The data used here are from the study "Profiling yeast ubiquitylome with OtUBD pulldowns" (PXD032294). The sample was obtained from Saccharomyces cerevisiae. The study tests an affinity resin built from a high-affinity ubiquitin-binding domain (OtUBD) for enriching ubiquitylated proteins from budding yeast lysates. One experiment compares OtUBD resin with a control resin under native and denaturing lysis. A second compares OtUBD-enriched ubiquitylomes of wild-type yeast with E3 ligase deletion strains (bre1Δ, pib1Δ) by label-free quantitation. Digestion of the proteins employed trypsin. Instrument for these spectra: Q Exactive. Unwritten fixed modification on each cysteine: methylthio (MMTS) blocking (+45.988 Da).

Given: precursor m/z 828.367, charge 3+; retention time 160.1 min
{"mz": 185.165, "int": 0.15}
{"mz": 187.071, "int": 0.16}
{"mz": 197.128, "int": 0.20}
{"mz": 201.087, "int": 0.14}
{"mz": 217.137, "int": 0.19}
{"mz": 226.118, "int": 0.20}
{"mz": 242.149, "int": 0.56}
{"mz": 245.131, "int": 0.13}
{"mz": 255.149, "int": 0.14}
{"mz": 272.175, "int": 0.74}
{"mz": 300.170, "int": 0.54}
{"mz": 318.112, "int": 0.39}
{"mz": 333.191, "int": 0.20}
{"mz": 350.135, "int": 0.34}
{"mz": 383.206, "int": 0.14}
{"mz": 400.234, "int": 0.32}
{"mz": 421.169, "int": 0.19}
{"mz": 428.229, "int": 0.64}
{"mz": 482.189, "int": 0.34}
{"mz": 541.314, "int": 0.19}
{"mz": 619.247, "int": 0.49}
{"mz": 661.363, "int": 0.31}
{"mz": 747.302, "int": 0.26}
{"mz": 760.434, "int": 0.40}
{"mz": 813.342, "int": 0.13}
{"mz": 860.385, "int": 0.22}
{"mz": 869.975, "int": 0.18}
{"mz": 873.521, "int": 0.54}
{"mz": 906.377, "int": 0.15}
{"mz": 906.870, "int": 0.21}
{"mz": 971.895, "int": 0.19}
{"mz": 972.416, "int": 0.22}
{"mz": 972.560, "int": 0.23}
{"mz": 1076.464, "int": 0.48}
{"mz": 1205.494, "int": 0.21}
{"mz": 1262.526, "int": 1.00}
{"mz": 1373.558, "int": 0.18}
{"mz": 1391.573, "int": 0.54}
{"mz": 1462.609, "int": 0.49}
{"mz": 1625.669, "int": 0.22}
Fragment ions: y2 (333.191) | y3 (482.189) | y4 (619.247) | y5 (747.302) | y6 (860.385) | y8 (1076.464) | y9 (1205.494) | y10 (1262.526) | y11 (1391.573) | y12 (1462.609) | y13 (1625.669) | y13²⁺ (813.342) | y15²⁺ (906.377) | y16²⁺ (971.895) | b3 (242.149) | b4 (428.229) | b5 (541.314) | y7-NH3 (972.416) | y11-H2O (1373.558) | a4 (400.234) | int(GE) (187.071) | int(AE) (201.087) | int(IM-CO) (217.137) | int(IM) (245.131) | int(LW-CO) (272.175) | int(LW) (300.170) | int(MGE) (318.112) | int(GEY) (350.135) | int(GEYA) (421.169)
Sequence: GALWIMGEYAEGESEIQHCWK, probability 99%
Modifications: only the fixed ones; Calculated monoisotopic mass: 2482.0756 Da; Matched intensity: 78%; Bond coverage: 15 of 20; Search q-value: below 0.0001; Protein match: Coatomer subunit beta (SEC26, P41810); Residues whose order the peaks leave open: G1-L3, G7-E8, S14-E15, W20-K21